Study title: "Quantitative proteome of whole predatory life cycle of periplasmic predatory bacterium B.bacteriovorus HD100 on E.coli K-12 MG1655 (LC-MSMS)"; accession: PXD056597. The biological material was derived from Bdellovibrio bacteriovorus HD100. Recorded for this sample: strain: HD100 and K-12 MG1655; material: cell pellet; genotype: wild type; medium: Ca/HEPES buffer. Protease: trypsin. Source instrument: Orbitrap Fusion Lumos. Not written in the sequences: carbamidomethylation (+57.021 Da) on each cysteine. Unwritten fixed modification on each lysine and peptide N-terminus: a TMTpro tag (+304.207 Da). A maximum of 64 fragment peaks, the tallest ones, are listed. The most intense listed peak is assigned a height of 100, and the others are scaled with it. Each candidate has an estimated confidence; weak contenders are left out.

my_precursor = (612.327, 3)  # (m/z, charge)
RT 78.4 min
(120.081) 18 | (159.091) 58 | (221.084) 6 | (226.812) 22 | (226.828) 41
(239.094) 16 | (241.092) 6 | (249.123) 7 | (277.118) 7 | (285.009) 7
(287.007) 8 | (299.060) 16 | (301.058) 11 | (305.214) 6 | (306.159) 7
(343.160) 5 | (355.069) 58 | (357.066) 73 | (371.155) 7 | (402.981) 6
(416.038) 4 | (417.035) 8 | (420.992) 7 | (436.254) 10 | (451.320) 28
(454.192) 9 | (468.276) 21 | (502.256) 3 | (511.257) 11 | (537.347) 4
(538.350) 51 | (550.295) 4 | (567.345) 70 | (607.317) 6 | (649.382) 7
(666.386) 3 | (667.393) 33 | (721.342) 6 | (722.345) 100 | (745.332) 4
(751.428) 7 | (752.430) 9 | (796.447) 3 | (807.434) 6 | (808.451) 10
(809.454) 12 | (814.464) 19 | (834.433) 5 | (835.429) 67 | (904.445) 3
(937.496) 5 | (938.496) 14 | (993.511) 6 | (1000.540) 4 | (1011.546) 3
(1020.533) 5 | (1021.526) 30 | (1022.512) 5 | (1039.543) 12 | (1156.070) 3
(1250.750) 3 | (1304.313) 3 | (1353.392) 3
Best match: MNGDIWFESK (high)
Modified residues: only the fixed ones
Formula: C71[13C]14H129N15[15N]4O23S
Share of listed intensity explained: 43%
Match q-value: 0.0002
Protein match: histidine kinase (Bd3450, Q6MHT8)
Residues: 266-275
Measured neutral mass: 1833.959 Da
Order taken from the database: none
What each peak is: 451.320 is y1, 538.350 is y2, 667.393 is y3, 814.464 is y4, 1000.540 is y5, 436.254 is b1, 550.295 is b2, 607.317 is b3, 722.345 is b4, 835.429 is b5, 649.382 is y3-H2O, 796.447 is y4-H2O, 807.434 is a5, 249.123 is internal-FE-CO, 277.118 is internal-FE, 120.081 is immonium F, 159.091 is immonium W, 305.214 is intact tag